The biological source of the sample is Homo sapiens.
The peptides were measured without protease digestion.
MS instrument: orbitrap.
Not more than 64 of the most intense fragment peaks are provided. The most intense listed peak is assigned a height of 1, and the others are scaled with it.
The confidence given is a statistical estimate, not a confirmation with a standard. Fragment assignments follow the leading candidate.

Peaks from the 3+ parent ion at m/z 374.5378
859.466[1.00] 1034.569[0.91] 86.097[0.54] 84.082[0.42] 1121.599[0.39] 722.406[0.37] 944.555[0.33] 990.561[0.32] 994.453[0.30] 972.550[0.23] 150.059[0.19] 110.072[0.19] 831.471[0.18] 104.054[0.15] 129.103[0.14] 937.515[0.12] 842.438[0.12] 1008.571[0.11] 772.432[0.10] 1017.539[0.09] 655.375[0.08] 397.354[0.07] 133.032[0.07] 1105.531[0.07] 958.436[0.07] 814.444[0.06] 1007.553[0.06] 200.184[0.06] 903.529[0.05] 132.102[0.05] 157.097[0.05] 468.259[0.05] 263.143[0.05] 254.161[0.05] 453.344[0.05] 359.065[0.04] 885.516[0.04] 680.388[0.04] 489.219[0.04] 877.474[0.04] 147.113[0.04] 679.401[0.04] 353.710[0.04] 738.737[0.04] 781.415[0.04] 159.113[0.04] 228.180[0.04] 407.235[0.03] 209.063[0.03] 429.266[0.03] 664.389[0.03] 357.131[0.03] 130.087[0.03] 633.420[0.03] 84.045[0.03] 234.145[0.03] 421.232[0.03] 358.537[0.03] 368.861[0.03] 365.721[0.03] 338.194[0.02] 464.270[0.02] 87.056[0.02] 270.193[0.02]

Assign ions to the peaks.
84.045 Q-17 immonium; 86.097 L/I immonium; 104.054 M immonium; 110.072 H immonium; 150.059 y1; 157.097 a2; 254.161 int PR; 263.143 y2; 368.861 precursor-17^3+; 421.232 b7-18^2+; 722.406 b6; 772.432 int PRPQRH; 781.415 y6; 831.471 a7; 842.438 b7-17; 859.466 b7; 937.515 y7; 944.555 a8; 972.550 b8; 1017.539 y8-17; 1034.569 y8; 1121.599 precursor

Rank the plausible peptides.
* SPRPQRHIM - near certain

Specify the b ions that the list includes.
b6, b7 and b8.

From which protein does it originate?
Synaptopodin (SYNPO, Q8N3V7), residues 525 to 533.